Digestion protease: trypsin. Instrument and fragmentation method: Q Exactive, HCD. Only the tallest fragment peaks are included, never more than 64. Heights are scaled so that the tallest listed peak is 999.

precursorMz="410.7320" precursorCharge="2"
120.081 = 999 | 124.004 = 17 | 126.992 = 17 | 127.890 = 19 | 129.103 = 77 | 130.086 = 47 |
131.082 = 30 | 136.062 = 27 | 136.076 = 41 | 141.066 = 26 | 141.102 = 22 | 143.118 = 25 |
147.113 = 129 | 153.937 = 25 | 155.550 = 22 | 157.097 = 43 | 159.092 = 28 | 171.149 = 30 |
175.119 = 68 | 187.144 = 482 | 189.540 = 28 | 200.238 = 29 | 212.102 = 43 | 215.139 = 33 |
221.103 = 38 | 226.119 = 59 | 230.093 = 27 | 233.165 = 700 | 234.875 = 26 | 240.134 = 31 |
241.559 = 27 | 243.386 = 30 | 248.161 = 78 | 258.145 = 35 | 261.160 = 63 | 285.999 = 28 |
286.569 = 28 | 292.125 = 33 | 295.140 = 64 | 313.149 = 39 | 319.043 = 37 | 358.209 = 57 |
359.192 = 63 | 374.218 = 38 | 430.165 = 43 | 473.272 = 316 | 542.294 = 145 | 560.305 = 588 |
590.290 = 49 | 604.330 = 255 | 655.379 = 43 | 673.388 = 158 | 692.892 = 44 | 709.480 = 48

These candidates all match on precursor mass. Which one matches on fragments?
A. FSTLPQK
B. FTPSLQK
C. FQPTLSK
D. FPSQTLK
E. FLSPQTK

E
Matched ions (b and y): 2 for A, 2 for B, 2 for C, 2 for D and 6 for E.

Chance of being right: 0.99
Identified fragments: 147.113 = y1; 248.161 = y2; 473.272 = y4; 560.305 = y5; 673.388 = y6; 261.160 = b2; 129.103 = y1-H2O; 130.086 = y1-NH3; 358.209 = y3-H2O; 359.192 = y3-NH3; 542.294 = y5-H2O; 655.379 = y6-H2O; 233.165 = a2; 226.119 = internal-PQ; 295.140 = internal-SPQ-H2O; 313.149 = internal-SPQ; 120.081 = F immonium